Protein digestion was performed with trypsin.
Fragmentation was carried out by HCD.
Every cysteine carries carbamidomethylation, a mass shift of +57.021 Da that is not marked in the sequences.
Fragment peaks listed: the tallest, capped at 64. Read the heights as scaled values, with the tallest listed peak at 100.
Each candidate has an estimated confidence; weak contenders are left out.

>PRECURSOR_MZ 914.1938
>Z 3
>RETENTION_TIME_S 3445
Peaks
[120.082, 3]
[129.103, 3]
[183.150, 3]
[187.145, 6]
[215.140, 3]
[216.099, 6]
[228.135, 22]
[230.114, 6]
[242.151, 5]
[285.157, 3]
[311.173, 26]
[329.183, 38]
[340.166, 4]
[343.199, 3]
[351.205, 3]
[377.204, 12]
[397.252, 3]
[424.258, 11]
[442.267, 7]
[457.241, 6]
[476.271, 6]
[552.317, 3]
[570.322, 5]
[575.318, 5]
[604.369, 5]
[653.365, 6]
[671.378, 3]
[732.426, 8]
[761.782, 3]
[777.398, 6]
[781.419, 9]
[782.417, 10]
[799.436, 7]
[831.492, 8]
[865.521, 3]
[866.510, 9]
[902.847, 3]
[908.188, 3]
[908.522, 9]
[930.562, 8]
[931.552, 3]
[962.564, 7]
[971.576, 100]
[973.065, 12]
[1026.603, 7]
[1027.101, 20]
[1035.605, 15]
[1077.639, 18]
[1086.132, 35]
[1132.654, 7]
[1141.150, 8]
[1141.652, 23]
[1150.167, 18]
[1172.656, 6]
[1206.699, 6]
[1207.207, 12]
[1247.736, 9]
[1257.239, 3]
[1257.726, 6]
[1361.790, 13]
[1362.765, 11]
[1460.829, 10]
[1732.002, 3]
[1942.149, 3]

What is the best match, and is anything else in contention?
INTLQTQPLGTIVNGLFVVQKVTEK
Confidence: 0.99

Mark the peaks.
F immonium	120.082
y1-H2O	129.103
internal-TL-CO	187.145
internal-TL	215.140
internal-NT	216.099
b2	228.135
internal-QT	230.114
internal-LQ	242.151
internal-NGL	285.157
b3-H2O	311.173
b3	329.183
internal-TLQ	343.199
y3	377.204
b4-H2O	424.258
b4	442.267
internal-NTLQ	457.241
y4	476.271
b5-H2O	552.317
b5	570.322
y5	604.369
b6-H2O	653.365
b6	671.378
y6	732.426
b7-H2O	781.419
b7-NH3	782.417
b7	799.436
y7	831.492
y16²⁺	866.510
precursor-H2O³⁺	908.188
precursor-NH3³⁺	908.522
y8	930.562
y18-H2O²⁺	962.564
y18²⁺	971.576
y19-H2O²⁺	1026.603
y19-NH3²⁺	1027.101
y19²⁺	1035.605
y9	1077.639
y20²⁺	1086.132
y21-H2O²⁺	1141.150
y21-NH3²⁺	1141.652
y21²⁺	1150.167
y22²⁺	1206.699
y22²⁺+i	1207.207
y11	1247.736
y23²⁺	1257.239
y12	1361.790
b13-NH3	1362.765
y13	1460.829
y16	1732.002
y18	1942.149

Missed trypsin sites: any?
1, namely after K21.